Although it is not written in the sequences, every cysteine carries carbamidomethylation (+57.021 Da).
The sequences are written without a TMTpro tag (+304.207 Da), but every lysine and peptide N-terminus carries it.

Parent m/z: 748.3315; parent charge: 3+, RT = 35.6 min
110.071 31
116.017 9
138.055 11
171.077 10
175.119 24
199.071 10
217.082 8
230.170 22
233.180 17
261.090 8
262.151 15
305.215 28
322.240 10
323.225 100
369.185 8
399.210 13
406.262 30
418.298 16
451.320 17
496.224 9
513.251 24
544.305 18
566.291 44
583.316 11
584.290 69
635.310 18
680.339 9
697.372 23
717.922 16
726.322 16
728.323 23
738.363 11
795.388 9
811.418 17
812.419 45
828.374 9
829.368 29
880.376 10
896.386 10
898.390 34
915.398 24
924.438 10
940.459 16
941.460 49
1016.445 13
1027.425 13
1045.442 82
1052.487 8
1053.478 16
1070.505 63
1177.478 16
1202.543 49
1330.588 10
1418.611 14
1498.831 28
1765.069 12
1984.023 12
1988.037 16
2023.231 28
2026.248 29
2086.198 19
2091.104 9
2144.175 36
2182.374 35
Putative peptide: TCCTSEMEENLANHSR - 0.98
Molecular formula: C81[13C]7H144N26[15N]2O34S3
Share of listed intensity explained: 25%
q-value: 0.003
From protein: Glypican-1 (Gpc1, P35053)
Location: 67-82
Protein's organism: Rattus norvegicus
Observed mass: 2241.973 Da
Fragment matches: {"y5": 584.29, "b2": 566.29, "H immonium": 110.07, "b1": 406.26, "cleaved tag": 305.22, "y1": 175.12, "y4": 513.25, "y6": 697.37, "y7": 811.42, "y8": 940.46, "b3": 726.32, "y2": 262.15, "y3": 399.21, "b5-H2O": 896.39, "y4-NH3": 496.22}

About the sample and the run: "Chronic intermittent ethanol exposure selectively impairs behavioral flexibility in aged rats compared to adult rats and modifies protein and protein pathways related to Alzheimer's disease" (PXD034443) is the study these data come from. The biological material was derived from Rattus norvegicus. Protease used: trypsin. MS/MS acquired on Q Exactive HF.